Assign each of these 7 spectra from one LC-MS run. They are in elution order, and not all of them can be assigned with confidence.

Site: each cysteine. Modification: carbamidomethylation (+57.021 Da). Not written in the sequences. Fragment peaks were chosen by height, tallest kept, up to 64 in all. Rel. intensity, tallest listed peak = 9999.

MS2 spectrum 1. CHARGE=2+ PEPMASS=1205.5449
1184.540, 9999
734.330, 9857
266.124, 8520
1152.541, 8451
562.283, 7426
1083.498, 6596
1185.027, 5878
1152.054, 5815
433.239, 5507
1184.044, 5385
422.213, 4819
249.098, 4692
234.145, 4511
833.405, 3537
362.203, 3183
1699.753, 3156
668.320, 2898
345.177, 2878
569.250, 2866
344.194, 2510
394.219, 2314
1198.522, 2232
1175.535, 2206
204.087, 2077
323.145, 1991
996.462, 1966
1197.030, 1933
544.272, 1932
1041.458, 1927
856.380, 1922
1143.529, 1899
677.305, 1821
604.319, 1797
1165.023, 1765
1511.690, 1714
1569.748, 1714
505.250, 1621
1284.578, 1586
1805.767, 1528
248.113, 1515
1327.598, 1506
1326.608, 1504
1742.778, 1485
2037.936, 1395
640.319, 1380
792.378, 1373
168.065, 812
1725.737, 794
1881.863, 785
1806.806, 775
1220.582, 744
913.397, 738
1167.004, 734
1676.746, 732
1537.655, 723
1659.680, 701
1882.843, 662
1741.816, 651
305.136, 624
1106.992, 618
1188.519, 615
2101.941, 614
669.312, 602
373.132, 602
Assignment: HQGVM[Oxidation]VGMGQK[Carbamyl]DSYVGDEAQSK
Conf.: good
Other contenders: none found
PTMs: oxidation on M5 and carbamylation on K11
Formula: C98H156N30O37S2
Cleavages seen: 18 of 21
Peak assignments: 734.330 y7, 266.124 b2, 562.283 y5, 1083.498 y10, 433.239 y4, 422.213 b4, 249.098 b2-NH3, 234.145 y2, 833.405 y8, 362.203 y3, 668.320 b6, 345.177 y3-NH3, 569.250 b5, 344.194 y3-H2O, 394.219 a4, 1198.522 y11, 323.145 b3, 996.462 y9, 1197.030 parent-NH3²⁺, 544.272 y5-H2O, 1041.458 b10, 856.380 b8, 677.305 y6, 604.319 b6-CH4SO, 505.250 b5-CH4SO, 248.113 b2-H2O, 1327.598 b12, 1742.778 y16, 640.319 a6, 792.378 b8-CH4SO, 1725.737 y16-NH3, 913.397 b9, 1676.746 b15, 305.136 b3-H2O, 373.132 int(GDEA)

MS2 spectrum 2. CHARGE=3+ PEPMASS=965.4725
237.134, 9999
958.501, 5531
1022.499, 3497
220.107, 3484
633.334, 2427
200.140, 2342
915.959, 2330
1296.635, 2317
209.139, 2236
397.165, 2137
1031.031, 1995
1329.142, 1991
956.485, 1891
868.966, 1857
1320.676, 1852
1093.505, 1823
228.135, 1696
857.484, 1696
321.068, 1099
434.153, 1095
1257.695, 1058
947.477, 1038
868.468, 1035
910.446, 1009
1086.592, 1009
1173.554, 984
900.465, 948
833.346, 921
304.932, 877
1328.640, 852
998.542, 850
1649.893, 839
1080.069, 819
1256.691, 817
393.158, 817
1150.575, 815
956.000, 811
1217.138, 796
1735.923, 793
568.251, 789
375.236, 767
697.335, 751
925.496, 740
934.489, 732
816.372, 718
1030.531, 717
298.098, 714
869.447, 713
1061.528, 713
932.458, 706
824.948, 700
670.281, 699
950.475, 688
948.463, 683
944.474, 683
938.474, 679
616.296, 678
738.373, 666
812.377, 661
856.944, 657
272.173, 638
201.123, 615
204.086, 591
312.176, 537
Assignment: VHCCLYFISPTGHGLKPLDVEFM[Oxidation]R via the M+2 peak
Conf.: good
Other contenders: none found
PTMs: oxidation on M23
Formula: C130H198N34O35S3
Cleavages seen: 8 of 23
Source protein: Septin-7 (DPMN_193082, A0A9D3Y618)
Residues: 220-243
Organism: Dreissena polymorpha
Peak assignments: 237.134 b2, 958.501 y8-CH4SO, 1022.499 y8, 633.334 y5-CH4SO, 1296.635 y22-CH4SO²⁺, 209.139 a2, 397.165 b3, 1031.031 y18²⁺ M+1, 1329.142 y22²⁺ M+1, 1093.505 b8, 434.153 int(CCL), 1086.592 y9-CH4SO, 900.465 y16²⁺, 833.346 b6, 1328.640 y22²⁺, 998.542 y18-CH4SO²⁺, 1735.923 y16-CH4SO, 697.335 y5, 1030.531 y18²⁺, 824.948 y15-CH4SO²⁺, 670.281 b5, 856.944 y15²⁺

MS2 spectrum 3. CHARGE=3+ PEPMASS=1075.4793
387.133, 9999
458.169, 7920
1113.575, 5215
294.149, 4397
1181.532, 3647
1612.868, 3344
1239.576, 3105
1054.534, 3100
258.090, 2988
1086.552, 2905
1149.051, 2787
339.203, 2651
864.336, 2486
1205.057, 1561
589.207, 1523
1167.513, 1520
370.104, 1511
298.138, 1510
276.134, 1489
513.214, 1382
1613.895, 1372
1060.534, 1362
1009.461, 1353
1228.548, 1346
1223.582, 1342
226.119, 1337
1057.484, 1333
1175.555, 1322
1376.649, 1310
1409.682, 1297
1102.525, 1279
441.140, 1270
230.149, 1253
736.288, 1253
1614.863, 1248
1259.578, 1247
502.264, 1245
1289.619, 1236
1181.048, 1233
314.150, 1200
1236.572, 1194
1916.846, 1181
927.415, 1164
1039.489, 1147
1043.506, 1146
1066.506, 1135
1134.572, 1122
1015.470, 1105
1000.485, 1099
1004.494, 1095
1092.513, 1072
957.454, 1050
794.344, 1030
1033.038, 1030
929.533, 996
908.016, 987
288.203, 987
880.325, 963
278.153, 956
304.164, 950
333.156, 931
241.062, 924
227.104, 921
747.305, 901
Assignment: CPEAMFQPSFLGM[Dioxidation]ESAGIHETTYNSIM[Oxidation]K
Conf.: speculative
Other contenders: none found
Peak assignments: 387.133 b3, 458.169 b4, 294.149 y2, 1239.576 y10, 258.090 b2, 1149.051 y21-CH4SO²⁺, 864.336 b7, 589.207 b5, 1409.682 y12, 1102.525 y9, 230.149 y2-CH4SO, 736.288 b6, 1181.048 y21²⁺, 1236.572 y22-NH3²⁺, 1916.846 y17, 1015.470 y18²⁺

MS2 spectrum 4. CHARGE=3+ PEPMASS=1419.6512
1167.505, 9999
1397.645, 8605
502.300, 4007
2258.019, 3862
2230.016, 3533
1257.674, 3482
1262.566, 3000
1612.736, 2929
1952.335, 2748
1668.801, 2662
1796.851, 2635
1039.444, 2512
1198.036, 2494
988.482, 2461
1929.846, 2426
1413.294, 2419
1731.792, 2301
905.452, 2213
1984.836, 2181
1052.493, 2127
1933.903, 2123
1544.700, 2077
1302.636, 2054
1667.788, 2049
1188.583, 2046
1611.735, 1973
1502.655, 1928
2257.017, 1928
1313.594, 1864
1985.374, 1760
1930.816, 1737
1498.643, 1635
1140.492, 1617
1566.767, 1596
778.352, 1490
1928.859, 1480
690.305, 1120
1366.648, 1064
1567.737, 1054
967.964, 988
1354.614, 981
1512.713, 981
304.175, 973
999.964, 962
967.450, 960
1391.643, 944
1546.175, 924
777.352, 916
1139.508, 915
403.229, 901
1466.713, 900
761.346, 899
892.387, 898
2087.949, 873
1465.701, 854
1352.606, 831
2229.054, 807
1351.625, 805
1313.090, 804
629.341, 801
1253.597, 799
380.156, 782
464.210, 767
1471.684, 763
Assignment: FRCPEAMFQPSFLGMESAGIHETTYNSIM[Oxidation]KCDVDIR via the M+3 peak
Conf.: firm
Other contenders: none found
PTMs: oxidation on M29
Formula: C183H281N49O58S5
Cleavages seen: 18 of 35
Peak assignments: 1167.505 b9, 502.300 y4, 2258.019 b20 M+1, 1612.736 y13-H2O, 1796.851 y15-CH4SO, 1039.444 b8, 988.482 y8-CH4SO, 1929.846 b16 M+1, 1731.792 y14, 905.452 y7, 1052.493 y8, 1933.903 y16-CH4SO, 1611.735 b13, 2257.017 b20, 1313.594 y23-NH3²⁺, 1498.643 b12, 1566.767 y13-CH4SO, 778.352 y6 M+1, 1928.859 b16, 690.305 b5, 1366.648 y11, 1354.614 b24-NH3²⁺, 304.175 b2, 777.352 y6, 1139.508 a9, 403.229 y3, 1466.713 y12-CH4SO M+1, 761.346 b6, 892.387 b7, 1465.701 y12-CH4SO, 1313.090 y23-H2O²⁺, 464.210 b3

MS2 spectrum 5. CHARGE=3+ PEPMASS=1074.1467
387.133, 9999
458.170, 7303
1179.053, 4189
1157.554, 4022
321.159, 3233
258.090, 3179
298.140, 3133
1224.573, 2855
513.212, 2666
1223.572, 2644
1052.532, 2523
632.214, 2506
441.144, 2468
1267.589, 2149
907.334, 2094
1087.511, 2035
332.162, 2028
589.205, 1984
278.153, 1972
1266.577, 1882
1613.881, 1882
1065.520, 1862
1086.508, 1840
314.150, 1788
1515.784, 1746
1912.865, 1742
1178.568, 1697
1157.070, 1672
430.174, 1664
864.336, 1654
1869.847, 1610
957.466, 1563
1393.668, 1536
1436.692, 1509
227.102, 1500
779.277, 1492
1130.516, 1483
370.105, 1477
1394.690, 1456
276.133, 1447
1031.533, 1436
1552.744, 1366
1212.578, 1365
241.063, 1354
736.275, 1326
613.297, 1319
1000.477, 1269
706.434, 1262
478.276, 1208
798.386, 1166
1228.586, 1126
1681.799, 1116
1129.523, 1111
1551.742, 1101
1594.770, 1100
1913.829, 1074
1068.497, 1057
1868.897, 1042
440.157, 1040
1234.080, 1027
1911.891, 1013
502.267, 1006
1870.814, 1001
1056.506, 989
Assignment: CPEAMFQPSFLGME[Carboxy]SAGIHETTYNSIMK
Conf.: good
Other contenders: none found
PTMs: carboxylation on E14
Formula: C139H210N34O46S4
Cleavages seen: 15 of 27
Peak assignments: 387.133 b3, 458.170 b4, 1179.053 y21²⁺, 258.090 b2, 298.140 int(PEA), 1224.573 y10 M+1, 1223.572 y10, 1087.511 y9 M+1, 332.162 int(PSF), 589.205 b5, 278.153 y2, 1086.508 y9, 314.150 int(PSF-H2O), 1912.865 y17, 430.174 a4, 864.336 b7, 957.466 y8, 1393.668 y12, 1130.516 y20²⁺, 1552.744 y14 M+1, 736.275 b6, 478.276 y4, 1551.742 y14, 1068.497 y9-H2O, 440.157 b4-H2O, 1234.080 y22-H2O²⁺, 502.267 int(PSFLG)

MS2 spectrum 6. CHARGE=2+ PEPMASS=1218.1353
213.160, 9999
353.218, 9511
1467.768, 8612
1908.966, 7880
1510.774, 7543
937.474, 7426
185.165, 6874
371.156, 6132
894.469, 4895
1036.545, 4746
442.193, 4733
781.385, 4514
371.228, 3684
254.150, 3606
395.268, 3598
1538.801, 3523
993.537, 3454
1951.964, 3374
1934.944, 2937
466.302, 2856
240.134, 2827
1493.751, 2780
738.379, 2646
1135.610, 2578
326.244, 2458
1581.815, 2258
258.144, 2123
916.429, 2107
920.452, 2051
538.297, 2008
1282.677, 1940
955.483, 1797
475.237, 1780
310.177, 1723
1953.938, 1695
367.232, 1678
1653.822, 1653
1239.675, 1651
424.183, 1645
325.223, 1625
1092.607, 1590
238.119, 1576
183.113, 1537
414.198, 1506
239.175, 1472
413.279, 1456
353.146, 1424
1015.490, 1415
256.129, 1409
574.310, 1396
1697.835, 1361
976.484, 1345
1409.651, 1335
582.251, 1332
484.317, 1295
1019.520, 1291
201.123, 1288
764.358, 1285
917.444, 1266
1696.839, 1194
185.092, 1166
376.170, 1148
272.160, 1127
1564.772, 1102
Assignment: VIISAPSADAPMFVVGVNEGK[Carbamyl]YK
Conf.: good
Other contenders: none found
PTMs: carbamylation on K21
Formula: C110H175N27O33S
Cleavages seen: 14 of 22
Source protein: Glyceraldehyde-3-phosphate dehydrogenase (DPMN_123012, A0A9D4GTI0)
Residues: 119-141
Organism: Dreissena polymorpha
Peak assignments: 213.160 b2, 1510.774 y13, 937.474 y8, 185.165 a2, 371.156 int(PSAD), 1036.545 y9, 442.193 int(PSADA), 781.385 y6, 254.150 int(ISA-H2O), 395.268 b4-H2O, 1951.964 y18, 1934.944 y18-NH3, 466.302 b5-H2O, 1493.751 y13-NH3, 1135.610 y10, 326.244 b3, 1581.815 y14, 920.452 y8-NH3, 538.297 y4, 1282.677 y11, 475.237 int(PMFV), 310.177 y2, 238.119 int(SAP-H2O), 183.113 int(IS-H2O), 413.279 b4, 256.129 int(SAP), 574.310 int(PMFVV), 1697.835 y15 M+1, 976.484 y18²⁺, 484.317 b5, 1019.520 y9-NH3, 201.123 int(IS), 764.358 y6-NH3, 1696.839 y15, 185.092 int(PS), 376.170 int(PMF), 272.160 int(ISA), 1564.772 y14-NH3

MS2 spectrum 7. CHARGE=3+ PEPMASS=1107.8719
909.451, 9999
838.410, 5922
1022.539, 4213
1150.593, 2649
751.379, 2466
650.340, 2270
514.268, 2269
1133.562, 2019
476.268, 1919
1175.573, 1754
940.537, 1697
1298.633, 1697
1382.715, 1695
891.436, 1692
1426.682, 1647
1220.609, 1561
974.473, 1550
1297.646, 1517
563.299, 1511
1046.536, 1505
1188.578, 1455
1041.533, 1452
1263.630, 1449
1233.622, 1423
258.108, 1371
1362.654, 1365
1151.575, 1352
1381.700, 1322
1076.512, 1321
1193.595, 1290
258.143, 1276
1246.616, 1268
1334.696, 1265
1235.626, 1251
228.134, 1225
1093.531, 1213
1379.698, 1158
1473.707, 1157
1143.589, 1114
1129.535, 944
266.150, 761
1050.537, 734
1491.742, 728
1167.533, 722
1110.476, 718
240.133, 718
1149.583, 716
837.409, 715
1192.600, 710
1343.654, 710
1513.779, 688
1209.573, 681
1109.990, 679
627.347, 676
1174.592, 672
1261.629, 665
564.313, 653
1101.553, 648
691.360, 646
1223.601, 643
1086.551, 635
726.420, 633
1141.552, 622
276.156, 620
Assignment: DIKEK[Carbamyl]LCYVALDFEQEM[Oxidation]QIASTSSSLEK
Conf.: tentative
Other contenders: DIK[Carbamyl]EKLCYVALDFEQEM[Oxidation]QIASTSSSLEK [tentative]
Source protein: Actin (DPMN_090958, A0A9D4QYS5)
Residues: 212-239
Organism: Dreissena polymorpha
Peak assignments for the first candidate: 909.451 y9, 838.410 y8, 1022.539 y10, 1150.593 y11, 751.379 y7, 650.340 y6, 1133.562 y11-NH3, 476.268 y4, 1175.573 b9-NH3, 891.436 y9-H2O, 1426.682 y13, 1297.646 y12, 563.299 y5, 1263.630 b10, 1233.622 y12-CH4SO, 258.108 int(EQ), 1076.512 b8-NH3, 258.143 y2-H2O, 1246.616 b10-NH3, 1093.531 b8, 1491.742 b12, 1192.600 b9, 1174.592 b9-H2O, 276.156 y2

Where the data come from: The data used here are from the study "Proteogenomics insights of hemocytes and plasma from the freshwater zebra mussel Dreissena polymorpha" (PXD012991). Taxonomy: Dreissena polymorpha. Proteolysis was carried out with trypsin. These spectra were measured on Q Exactive.